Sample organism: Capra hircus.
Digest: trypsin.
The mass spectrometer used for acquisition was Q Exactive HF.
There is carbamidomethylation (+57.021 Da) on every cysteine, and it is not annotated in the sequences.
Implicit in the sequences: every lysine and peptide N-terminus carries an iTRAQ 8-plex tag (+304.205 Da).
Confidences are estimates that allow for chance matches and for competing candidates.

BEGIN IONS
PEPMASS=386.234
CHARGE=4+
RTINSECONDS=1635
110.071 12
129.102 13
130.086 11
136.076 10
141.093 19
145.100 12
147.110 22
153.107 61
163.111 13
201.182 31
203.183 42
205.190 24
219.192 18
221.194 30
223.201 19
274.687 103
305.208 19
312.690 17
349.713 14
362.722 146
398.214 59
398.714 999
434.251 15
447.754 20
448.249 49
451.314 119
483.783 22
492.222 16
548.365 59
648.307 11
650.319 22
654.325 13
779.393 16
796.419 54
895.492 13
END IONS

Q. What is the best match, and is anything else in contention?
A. YRGDVVPK
Match probability: 0.99

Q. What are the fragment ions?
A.
y1 451.314
y2 548.365
y2^2 274.687
b2^2 312.690
b4 796.419
b4^2 398.714
b5 895.492
b5^2 448.249
b4-NH3 779.393
imm Y 136.076
tag ion 305.208

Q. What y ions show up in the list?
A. y1 and y2.

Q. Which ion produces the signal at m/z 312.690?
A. m/z 312.690: b2^2, the first 2 residues (YR), charge 2+.

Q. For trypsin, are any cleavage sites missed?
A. The missed-cleavage count is 1, with no cut after R2.

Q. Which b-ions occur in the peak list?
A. b2, b4 and b5.